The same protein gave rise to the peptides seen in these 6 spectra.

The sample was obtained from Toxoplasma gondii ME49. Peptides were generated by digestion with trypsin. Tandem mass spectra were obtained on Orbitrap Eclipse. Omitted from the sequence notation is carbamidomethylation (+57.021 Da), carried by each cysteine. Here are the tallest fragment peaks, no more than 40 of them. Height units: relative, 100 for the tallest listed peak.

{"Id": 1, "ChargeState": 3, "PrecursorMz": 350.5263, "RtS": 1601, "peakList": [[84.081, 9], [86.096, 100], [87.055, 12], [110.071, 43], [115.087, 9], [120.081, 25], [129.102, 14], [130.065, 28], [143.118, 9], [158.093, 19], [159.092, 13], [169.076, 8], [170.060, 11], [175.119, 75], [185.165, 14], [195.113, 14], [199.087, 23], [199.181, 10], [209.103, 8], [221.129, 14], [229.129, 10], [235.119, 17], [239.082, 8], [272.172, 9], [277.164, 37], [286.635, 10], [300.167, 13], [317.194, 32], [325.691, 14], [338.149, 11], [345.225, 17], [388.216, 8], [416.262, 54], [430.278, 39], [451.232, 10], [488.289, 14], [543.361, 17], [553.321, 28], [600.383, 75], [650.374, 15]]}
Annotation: {"y1 +R": 175.12, "y3 +AV": 345.23, "y4 +A": 416.26, "y5 +H": 553.32, "y5^2": 277.16, "y6 +P": 650.37, "y6^2": 325.69, "y1-NH3": 158.09, "a1": 87.06, "immonium H": 110.07, "immonium W": 159.09}
Best candidate: NWVPHAAVR
Match confidence: near certain, 99%

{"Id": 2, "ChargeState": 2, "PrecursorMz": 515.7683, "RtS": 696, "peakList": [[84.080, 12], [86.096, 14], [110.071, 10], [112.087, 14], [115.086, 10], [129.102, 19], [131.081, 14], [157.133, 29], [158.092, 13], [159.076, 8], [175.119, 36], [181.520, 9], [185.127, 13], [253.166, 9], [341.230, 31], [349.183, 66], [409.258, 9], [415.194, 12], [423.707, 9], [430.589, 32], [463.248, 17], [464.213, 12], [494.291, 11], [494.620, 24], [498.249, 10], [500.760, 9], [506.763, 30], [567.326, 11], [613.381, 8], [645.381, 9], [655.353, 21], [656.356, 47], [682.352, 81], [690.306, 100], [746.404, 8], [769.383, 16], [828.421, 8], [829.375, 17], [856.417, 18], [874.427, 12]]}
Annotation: {"y1 +R": 175.12, "y3 +SS": 349.18, "y4 +D": 464.21, "y6 +PE": 690.31, "y7^2 +R": 423.71, "b2 +AL": 185.13, "b3 +R": 341.23, "b5 +PE": 567.33, "b6 +D": 682.35, "b7 +S": 769.38, "b8 +S": 856.42, "y1-NH3": 158.09, "y7-NH3": 829.38, "y7-NH3^2": 415.19, "a2": 157.13, "a8": 828.42, "precursor-H2O^2": 506.76, "immonium L/I": 86.10, "immonium R-NH3": 112.09}
Best candidate: ALRPEDSSR
Match confidence: near certain, 99%

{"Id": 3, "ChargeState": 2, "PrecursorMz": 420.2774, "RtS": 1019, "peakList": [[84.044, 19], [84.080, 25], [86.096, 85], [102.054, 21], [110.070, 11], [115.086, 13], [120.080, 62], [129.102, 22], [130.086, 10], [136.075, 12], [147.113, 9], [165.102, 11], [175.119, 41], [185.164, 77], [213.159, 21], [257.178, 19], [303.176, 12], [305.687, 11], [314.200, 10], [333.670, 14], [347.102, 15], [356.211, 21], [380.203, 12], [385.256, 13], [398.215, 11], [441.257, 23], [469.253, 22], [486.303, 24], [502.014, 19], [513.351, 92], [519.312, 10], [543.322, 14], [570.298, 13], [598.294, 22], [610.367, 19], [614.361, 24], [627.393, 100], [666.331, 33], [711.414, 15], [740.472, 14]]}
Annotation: {"y1 +R": 175.12, "y4 +PIK": 513.35, "y4^2": 257.18, "y5 +N": 627.39, "y5^2": 314.20, "y6 +I": 740.47, "b2 +VI": 213.16, "y5-NH3": 610.37, "y5-NH3^2": 305.69, "a2": 185.16, "immonium K-NH3": 84.08, "immonium L/I": 86.10}
Best candidate: VINPIKR
Match confidence: very likely, 95%

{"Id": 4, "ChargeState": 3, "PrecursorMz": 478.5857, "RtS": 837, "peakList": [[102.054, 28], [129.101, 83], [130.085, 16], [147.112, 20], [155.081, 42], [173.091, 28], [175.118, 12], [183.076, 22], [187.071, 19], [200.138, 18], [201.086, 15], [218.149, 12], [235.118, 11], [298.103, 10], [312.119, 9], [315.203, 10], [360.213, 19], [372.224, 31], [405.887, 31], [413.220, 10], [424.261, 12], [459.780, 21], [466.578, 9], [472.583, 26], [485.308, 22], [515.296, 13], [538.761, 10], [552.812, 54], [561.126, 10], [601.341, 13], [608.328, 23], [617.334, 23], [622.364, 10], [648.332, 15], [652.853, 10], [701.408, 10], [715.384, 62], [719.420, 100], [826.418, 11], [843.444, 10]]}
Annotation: {"y1 +K": 147.11, "y2 +A": 218.15, "y3 +P": 315.20, "y4 +G": 372.22, "y5 +L": 485.31, "y6 +H": 622.36, "y7 +P": 719.42, "y7^2": 360.21, "y8^2 +K": 424.26, "y9^2 +A": 459.78, "y11^2 +GE": 552.81, "y12^2 +E": 617.33, "y13^2 +A": 652.85, "b2 +EA": 201.09, "y1-H2O": 129.10, "y1-NH3": 130.09, "y2-H2O": 200.14, "y10-H2O^2": 515.30, "y12-H2O^2": 608.33, "b2-H2O": 183.08, "b3-H2O": 312.12, "a1": 102.05, "a2": 173.09, "precursor-H2O^3": 472.58, "internal-GP": 155.08, "internal-EG": 187.07, "internal-PH": 235.12}
Best candidate: EAEGEAKPHLGPAK
Match confidence: near certain, 99%

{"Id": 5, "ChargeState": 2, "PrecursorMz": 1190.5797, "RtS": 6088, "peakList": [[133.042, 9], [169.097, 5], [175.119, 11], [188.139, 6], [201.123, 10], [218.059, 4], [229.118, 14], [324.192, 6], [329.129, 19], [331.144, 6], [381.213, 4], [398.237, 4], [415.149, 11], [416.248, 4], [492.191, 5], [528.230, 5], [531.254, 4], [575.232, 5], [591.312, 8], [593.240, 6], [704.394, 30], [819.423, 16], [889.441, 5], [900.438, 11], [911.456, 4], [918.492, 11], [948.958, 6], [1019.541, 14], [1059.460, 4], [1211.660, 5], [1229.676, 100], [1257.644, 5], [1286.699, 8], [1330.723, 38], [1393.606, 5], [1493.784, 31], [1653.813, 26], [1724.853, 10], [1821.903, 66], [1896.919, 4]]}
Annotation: {"y1 +R": 175.12, "y5": 591.31, "y6 +L": 704.39, "y7 +D": 819.42, "y8 +V": 918.49, "y9 +T": 1019.54, "y11 +PL": 1229.68, "y12 +T": 1330.72, "y13 +Y": 1493.78, "y14 +C": 1653.81, "y15 +A": 1724.85, "y16 +P": 1821.90, "y16^2": 911.46, "b2 +EV": 229.12, "y11-H2O": 1211.66, "b3-H2O": 324.19, "b4-H2O": 381.21, "a2": 201.12, "internal-PA": 169.10, "internal-GC": 218.06, "internal-CPA": 329.13, "internal-LGC": 331.14, "internal-PACY": 492.19, "internal-PACYT": 593.24, "immonium C(cam)": 133.04}
Best candidate: EVLGCPACYTPLTVDLSSLER
Match confidence: near certain, 99%

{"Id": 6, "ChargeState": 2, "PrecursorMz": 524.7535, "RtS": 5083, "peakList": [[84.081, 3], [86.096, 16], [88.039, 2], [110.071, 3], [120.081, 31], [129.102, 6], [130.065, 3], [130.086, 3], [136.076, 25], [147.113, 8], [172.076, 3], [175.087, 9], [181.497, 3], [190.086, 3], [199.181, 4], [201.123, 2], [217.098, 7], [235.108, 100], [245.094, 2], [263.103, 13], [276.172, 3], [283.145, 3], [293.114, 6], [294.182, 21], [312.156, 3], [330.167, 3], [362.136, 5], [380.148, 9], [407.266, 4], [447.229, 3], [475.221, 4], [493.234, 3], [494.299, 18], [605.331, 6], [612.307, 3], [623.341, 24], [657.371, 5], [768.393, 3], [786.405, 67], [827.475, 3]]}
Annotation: {"y1 +K": 147.11, "y2 +F": 294.18, "y3 +L": 407.27, "y4 +S": 494.30, "y5 +E": 623.34, "y6 +Y": 786.41, "b2 +DF": 263.10, "y1-H2O": 129.10, "y1-NH3": 130.09, "y2-H2O": 276.17, "y5-H2O": 605.33, "y6-H2O": 768.39, "b2-H2O": 245.09, "a1": 88.04, "a2": 235.11, "internal-SL": 201.12, "internal-YE": 293.11, "internal-ESL-H2O": 312.16, "internal-ESL": 330.17, "internal-YES-H2O": 362.14, "internal-YES": 380.15, "internal-YESL": 493.23, "immonium K-NH3": 84.08, "immonium L/I": 86.10, "immonium F": 120.08, "immonium Y": 136.08}
Best candidate: DFYESLFK
Match confidence: near certain, 99%

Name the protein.
SWI2/SNF2-containing protein RAD16 (RAD16, S8GFC4).